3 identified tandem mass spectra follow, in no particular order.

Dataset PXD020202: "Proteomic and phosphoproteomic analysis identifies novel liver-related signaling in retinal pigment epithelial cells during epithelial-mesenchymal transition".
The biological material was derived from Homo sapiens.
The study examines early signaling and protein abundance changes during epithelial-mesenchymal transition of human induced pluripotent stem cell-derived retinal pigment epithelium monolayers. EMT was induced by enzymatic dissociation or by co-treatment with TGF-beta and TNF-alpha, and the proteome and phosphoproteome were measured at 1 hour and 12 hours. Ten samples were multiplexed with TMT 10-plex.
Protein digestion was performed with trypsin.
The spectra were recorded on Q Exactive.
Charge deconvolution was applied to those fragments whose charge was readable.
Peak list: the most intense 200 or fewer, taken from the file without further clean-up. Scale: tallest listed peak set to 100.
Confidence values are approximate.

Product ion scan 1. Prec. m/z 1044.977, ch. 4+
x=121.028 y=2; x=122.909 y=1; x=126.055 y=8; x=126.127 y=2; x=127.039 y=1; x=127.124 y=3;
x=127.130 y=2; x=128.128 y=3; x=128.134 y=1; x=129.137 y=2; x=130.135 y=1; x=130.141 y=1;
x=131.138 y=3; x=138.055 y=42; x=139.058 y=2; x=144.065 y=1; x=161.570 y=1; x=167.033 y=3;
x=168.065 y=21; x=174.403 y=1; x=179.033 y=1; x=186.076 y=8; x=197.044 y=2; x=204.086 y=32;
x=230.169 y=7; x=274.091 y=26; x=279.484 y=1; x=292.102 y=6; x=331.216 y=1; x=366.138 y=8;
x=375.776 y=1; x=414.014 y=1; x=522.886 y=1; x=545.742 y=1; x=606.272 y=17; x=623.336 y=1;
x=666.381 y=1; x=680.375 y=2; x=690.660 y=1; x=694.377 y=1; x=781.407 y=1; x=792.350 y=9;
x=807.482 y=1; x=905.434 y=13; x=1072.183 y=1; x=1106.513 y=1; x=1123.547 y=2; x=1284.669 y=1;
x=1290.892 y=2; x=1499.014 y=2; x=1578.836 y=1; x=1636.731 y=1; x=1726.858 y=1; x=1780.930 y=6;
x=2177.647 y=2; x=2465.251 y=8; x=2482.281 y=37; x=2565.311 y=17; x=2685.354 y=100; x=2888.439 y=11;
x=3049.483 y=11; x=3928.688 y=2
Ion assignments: 126.127 (reporter ion) | 127.124 (reporter ion) | 127.130 (reporter ion) | 128.128 (reporter ion) | 128.134 (reporter ion) | 129.137 (reporter ion) | 130.135 (reporter ion) | 130.141 (reporter ion) | 131.138 (reporter ion) | 138.055 (oxonium HexNAc fragment) | 139.058 (oxonium HexNAc fragment isotope) | 144.065 (oxonium HexNAc fragment) | 168.065 (oxonium HexNAc-2H2O) | 186.076 (oxonium HexNAc-H2O) | 204.086 (oxonium HexNAc) | 230.169 (cleaved tag) | 274.091 (oxonium NeuAc-H2O) | 292.102 (oxonium NeuAc) | 366.138 (oxonium HexHexNAc) | 606.272 (b3) | 623.336 (y3) | 680.375 (b7²⁺) | 694.377 (y4) | 781.407 (y5) | 792.350 (b4) | 905.434 (b5) | 1106.513 (y8-NH3) | 1123.547 (y8) | 2482.281 (Y0) | 2685.354 (Y1) | 2888.439 (Y2)
Suggested sequence: [TMT6plex]-TC[Carbamidomethyl]DWLPK[TMT6plex]PNMSASC[Carbamidomethyl]K[TMT6plex] with an N-glycan of about 1695 Da, composition not settled (90%)

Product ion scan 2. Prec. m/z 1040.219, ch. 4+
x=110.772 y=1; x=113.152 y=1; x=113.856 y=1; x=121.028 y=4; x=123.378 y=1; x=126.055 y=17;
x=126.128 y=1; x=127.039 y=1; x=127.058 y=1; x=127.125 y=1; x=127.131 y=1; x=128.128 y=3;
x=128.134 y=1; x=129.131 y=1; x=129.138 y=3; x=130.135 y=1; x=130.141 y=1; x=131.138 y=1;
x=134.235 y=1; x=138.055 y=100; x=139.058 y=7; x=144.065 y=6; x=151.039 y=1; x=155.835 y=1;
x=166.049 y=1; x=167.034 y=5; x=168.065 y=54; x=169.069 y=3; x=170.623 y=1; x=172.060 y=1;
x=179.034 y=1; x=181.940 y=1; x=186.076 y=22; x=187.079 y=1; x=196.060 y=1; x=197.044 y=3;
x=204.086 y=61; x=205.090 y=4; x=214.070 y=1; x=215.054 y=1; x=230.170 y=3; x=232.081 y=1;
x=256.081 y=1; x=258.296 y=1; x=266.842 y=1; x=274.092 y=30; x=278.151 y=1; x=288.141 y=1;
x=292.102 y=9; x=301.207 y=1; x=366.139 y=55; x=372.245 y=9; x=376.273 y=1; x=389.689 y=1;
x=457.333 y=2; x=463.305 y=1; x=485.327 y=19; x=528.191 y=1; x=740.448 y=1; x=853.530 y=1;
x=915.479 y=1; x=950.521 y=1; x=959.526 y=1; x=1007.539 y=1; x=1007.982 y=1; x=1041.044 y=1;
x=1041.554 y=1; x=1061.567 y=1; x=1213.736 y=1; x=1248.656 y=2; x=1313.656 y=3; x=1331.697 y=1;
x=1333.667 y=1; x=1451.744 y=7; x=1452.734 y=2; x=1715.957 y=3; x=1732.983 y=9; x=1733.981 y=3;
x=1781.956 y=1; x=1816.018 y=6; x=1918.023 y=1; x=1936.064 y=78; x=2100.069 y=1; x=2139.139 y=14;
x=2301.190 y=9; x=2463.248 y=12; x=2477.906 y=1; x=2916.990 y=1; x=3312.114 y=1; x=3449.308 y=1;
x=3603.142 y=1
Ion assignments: 126.128 (reporter ion) | 127.125 (reporter ion) | 127.131 (reporter ion) | 128.128 (reporter ion) | 128.134 (reporter ion) | 129.131 (reporter ion) | 129.138 (reporter ion) | 130.135 (reporter ion) | 130.141 (reporter ion) | 131.138 (reporter ion) | 138.055 (oxonium HexNAc fragment) | 139.058 (oxonium HexNAc fragment isotope) | 144.065 (oxonium HexNAc fragment) | 168.065 (oxonium HexNAc-2H2O) | 169.069 (oxonium HexNAc-2H2O isotope) | 186.076 (oxonium HexNAc-H2O) | 187.079 (oxonium HexNAc-H2O isotope) | 204.086 (oxonium HexNAc) | 205.090 (oxonium HexNAc isotope) | 230.170 (cleaved tag) | 274.092 (oxonium NeuAc-H2O) | 292.102 (oxonium NeuAc) | 366.139 (oxonium HexHexNAc) | 372.245 (b2) | 376.273 (y1) | 457.333 (a3) | 485.327 (b3) | 528.191 (oxonium Hex2HexNAc) | 853.530 (b7) | 1248.656 (y10) | 1732.983 (Y0) | 1733.981 (Y0 isotope) | 1936.064 (Y1) | 2139.139 (Y2) | 2301.190 (Y3) | 2463.248 (Y4)
Suggested sequence: [TMT6plex]-AAIPSALDTNSSK[TMT6plex], glycosylated (about 2425 Da of glycan, composition uncertain) (90%)

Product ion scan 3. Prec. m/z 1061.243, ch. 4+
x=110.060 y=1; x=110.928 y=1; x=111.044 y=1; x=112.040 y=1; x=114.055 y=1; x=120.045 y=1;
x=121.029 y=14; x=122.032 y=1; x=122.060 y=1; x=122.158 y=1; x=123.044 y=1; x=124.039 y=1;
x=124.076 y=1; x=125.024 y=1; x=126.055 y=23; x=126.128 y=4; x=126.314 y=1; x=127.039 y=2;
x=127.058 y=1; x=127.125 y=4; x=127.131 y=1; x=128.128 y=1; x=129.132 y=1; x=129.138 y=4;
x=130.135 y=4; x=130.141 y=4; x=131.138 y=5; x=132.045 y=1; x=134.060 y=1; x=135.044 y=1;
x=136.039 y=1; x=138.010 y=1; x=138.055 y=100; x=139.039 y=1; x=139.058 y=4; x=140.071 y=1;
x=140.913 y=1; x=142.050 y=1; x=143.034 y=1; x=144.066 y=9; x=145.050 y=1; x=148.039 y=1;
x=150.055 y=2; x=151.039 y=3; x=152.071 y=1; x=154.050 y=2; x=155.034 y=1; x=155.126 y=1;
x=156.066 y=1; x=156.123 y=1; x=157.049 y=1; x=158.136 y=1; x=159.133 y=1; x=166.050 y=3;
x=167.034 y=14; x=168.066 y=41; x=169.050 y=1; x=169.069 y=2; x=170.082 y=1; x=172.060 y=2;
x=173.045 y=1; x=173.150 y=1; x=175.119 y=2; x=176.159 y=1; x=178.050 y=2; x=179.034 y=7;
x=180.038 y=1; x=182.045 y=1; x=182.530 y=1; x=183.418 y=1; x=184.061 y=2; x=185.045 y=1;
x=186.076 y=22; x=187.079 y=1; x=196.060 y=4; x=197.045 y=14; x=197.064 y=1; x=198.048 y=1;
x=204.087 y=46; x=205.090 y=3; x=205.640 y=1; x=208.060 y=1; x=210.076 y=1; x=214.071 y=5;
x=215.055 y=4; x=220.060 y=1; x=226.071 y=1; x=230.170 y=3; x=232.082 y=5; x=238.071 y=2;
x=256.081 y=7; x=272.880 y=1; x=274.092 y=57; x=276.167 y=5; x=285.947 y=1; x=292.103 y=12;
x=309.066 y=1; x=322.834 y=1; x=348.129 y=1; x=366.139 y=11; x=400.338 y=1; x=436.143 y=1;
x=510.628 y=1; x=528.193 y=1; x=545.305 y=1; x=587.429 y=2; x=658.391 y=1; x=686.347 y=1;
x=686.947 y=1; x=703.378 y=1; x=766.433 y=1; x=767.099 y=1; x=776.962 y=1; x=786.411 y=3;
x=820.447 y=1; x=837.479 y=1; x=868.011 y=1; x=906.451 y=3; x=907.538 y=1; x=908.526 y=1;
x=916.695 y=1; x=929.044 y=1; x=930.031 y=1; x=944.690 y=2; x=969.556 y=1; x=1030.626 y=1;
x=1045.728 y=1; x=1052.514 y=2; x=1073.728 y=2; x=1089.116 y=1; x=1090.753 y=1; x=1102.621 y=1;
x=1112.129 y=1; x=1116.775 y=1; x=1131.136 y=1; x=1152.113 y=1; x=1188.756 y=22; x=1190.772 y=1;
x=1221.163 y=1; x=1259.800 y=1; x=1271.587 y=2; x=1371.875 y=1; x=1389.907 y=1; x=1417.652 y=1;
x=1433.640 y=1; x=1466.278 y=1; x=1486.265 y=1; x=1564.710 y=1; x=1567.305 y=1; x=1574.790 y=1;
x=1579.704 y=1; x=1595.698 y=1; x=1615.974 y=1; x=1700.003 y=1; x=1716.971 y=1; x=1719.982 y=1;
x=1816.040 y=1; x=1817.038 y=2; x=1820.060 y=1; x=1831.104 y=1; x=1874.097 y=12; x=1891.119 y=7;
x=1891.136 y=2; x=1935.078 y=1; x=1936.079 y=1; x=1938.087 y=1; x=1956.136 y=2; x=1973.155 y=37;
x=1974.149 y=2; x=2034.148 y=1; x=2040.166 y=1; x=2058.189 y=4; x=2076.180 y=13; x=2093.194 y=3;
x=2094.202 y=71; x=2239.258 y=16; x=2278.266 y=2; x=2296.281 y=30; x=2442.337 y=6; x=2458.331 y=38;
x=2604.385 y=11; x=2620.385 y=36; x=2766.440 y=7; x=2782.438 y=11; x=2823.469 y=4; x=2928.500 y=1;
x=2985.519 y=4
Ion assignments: 126.128 (reporter ion) | 127.125 (reporter ion) | 127.131 (reporter ion) | 128.128 (reporter ion) | 129.132 (reporter ion) | 129.138 (reporter ion) | 130.135 (reporter ion) | 130.141 (reporter ion) | 131.138 (reporter ion) | 138.055 (oxonium HexNAc fragment) | 139.058 (oxonium HexNAc fragment isotope) | 144.066 (oxonium HexNAc fragment) | 168.066 (oxonium HexNAc-2H2O) | 169.069 (oxonium HexNAc-2H2O isotope) | 175.119 (y1) | 186.076 (oxonium HexNAc-H2O) | 187.079 (oxonium HexNAc-H2O isotope) | 204.087 (oxonium HexNAc) | 205.090 (oxonium HexNAc isotope) | 230.170 (cleaved tag) | 276.167 (y2) | 366.139 (oxonium HexHexNAc) | 587.429 (b1) | 766.433 (Y2³⁺) | 944.690 (b2) | 1073.728 (b3) | 1188.756 (b4) | 1891.119 (Y0) | 2094.202 (Y1)
Suggested sequence: [TMT6plex]-K[TMT6plex]K[TMT6plex]EDALNETR carrying about 2351 Da of N-glycan of unsettled composition (90%)